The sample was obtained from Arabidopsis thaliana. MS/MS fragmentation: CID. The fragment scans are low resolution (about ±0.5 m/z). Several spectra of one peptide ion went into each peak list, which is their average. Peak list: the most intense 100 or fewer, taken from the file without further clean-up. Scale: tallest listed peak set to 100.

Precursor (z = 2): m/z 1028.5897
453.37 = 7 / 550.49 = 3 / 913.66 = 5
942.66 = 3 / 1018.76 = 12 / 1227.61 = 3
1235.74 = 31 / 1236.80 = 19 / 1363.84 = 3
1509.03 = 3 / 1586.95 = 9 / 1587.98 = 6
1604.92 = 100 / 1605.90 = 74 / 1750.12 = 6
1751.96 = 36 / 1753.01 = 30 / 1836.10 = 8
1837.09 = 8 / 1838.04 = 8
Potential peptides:
- (itraq8)-FPGSQPLLTTQMK(itraq8) - 0.90
Formula: C79[13C]14H154N22[15N]2O25S; Theoretical neutral mass: 2055.1648 Da; Explained intensity: 44%; Cleavages seen: 3 of 12; Protein: Carbamoyl phosphate synthase arginine-specific large chain, chloroplastic (CARB, Q42601); Protein's organism: Arabidopsis thaliana; Residues whose order the peaks leave open: P2-S4, P6-K13
Labelled peaks:
ion	m/z
y8+	1235.74
y9+	1363.84
y12+	1604.92
y12-H2O+	1586.95
b9-H2O+	1227.61
y8+ M+1	1236.80